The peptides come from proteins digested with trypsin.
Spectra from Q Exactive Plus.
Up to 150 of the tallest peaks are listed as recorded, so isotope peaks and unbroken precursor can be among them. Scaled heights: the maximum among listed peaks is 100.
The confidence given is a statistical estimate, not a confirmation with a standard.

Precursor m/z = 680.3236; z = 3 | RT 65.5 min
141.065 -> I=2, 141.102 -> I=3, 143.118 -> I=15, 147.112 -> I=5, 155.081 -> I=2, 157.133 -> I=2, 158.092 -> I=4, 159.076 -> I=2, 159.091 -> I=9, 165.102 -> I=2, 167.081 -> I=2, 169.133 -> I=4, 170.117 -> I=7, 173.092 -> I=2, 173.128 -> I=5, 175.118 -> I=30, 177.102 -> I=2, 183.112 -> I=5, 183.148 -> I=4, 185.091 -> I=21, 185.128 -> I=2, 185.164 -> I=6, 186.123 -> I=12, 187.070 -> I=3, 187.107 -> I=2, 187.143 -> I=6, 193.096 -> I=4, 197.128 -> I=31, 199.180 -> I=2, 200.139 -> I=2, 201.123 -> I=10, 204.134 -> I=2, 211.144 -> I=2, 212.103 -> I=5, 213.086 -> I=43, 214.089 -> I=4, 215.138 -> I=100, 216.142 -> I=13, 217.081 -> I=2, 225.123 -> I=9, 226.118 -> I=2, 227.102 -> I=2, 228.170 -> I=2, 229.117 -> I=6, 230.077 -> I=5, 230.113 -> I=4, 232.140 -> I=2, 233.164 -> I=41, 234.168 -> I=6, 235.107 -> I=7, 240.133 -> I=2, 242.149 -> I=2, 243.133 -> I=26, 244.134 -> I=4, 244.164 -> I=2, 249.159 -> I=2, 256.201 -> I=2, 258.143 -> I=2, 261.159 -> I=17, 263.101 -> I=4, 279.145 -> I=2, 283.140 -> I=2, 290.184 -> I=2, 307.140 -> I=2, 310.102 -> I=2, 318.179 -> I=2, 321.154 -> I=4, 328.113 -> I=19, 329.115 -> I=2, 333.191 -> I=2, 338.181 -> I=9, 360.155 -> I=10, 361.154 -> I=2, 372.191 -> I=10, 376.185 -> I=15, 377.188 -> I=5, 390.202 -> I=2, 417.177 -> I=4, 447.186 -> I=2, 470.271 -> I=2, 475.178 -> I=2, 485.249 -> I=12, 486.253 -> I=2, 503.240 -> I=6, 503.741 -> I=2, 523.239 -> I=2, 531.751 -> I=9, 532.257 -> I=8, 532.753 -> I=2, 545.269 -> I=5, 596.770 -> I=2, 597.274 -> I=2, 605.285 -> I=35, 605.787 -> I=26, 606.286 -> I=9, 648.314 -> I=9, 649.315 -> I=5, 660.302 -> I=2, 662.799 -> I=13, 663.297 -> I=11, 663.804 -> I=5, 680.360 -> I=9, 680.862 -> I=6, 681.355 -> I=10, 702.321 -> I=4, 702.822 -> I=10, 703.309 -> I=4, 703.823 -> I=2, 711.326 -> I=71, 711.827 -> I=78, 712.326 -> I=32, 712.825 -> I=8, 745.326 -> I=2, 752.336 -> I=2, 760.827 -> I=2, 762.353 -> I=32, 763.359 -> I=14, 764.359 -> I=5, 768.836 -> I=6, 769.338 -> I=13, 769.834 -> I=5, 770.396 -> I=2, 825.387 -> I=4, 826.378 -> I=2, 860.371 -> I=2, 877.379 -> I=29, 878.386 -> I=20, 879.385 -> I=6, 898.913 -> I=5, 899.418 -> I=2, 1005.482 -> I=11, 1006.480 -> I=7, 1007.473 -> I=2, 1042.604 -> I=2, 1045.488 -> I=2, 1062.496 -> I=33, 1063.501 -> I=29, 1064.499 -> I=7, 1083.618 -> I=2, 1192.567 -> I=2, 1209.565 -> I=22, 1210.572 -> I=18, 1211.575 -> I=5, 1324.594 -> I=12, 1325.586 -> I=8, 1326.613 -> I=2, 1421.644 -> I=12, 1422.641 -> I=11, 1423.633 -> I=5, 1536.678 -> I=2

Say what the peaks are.
a2 215.14, y11 2+ isotope 711.83, y11 2+ 711.33, internal DP 213.09, internal IF-CO 233.16, y9 2+ 605.29, y8 1062.50, y11 2+ 2nd isotope 712.33, y5 762.35, y1 175.12, y6 877.38, y8 isotope 1063.50, b2 243.13, y9 2+ isotope 605.79, y9 1209.57, internal DP-CO 185.09, y6 isotope 878.39, internal DPD 328.11, y9 isotope 1210.57, internal IF 261.16, internal FLD 376.19, y5 isotope 763.36, a2 isotope 216.14, y10 2+ 662.80, b13-NH3 2+ 769.34, y10 1324.59, y11 1421.64, internal GK 186.12, y3 485.25, y11 isotope 1422.64, y10 2+ isotope 663.30, y7 1005.48, internal LD-CO 201.12, b3-H2O 372.19, internal PDF 360.16, y8 2+ 531.75, y4 648.31, y9 2+ 2nd isotope 606.29, y2 338.18, b2-H2O 225.12, y8 2+ isotope 532.26, y10 isotope 1325.59, y11 2+ 3rd isotope 712.83, y8 2nd isotope 1064.50, internal DF-CO 235.11, y7 isotope 1006.48, y7 2+ 503.24, internal LD 229.12, y12 2+ 768.84, y6 2nd isotope 879.39, internal IF-CO isotope 234.17, y9 2nd isotope 1211.58, y10 2+ 2nd isotope 663.80, y4 isotope 649.32, internal FLD isotope 377.19, internal DN 230.08, y11 2nd isotope 1423.63, y5 2nd isotope 764.36, internal PDFGK 545.27, b13-NH3 2+ isotope 769.83, y14 2+ 898.91, b2 isotope 244.13, internal DP isotope 214.09, y11-H2O 2+ 702.32, y1-NH3 158.09, y2-NH3 321.15, internal PDFG 417.18, y13 2+ 825.39, internal DF 263.10, internal FGK 333.19, y7 2+ isotope 503.74, y12 1536.68, y14 2+ isotope 899.42, b3 390.20, y9-NH3 2+ isotope 597.27, internal DPDF 475.18, internal DPD isotope 329.12, y3 isotope 486.25, y5-NH3 745.33, y8-NH3 2+ 523.24, y9-NH3 2+ 596.77, internal PDFGKD 660.30

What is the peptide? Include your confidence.
EIFLDPDFGKDNYFYR
Conf.: 0.99

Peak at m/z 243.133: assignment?
The ion b2 gives the peak at m/z 243.133; it corresponds to the first 2 residues (EI), charge 1+.